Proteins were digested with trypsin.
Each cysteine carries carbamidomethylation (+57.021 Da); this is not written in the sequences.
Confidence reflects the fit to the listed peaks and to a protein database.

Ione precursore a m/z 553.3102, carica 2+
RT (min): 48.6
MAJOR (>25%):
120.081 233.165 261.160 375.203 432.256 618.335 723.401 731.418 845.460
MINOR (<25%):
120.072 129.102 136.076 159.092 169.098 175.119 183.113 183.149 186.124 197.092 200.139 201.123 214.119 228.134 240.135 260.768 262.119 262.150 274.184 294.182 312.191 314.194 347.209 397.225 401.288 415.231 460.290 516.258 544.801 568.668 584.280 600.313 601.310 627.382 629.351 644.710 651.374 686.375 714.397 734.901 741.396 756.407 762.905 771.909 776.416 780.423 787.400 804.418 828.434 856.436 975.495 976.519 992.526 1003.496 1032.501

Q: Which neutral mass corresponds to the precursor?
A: The calculation (m/z − 1.00728) × 2 returns 1104.606 Da.

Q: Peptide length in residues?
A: It has 9 residues.

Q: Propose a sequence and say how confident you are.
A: LFNIWGTVR, probability 0.99

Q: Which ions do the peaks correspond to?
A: 120.081 -> immonium F, 159.092 -> immonium W, 175.119 -> y1, 183.113 -> TV-H2O internal, 200.139 -> NI-CO internal, 201.123 -> TV internal, 228.134 -> NI internal, 233.165 -> a2, 261.160 -> b2, 262.119 -> FN internal, 274.184 -> y2, 347.209 -> a3, 375.203 -> b3, 415.231 -> y4-NH3, 432.256 -> y4, 544.801 -> p-NH3²⁺, 601.310 -> y5-NH3, 618.335 -> y5, 714.397 -> y6-NH3, 731.418 -> y6, 828.434 -> y7-NH3, 845.460 -> y7, 975.495 -> y8-NH3, 992.526 -> y8

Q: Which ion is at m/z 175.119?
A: m/z: 175.119 | Ion: y1 | Description: the last residue (R), charge 1+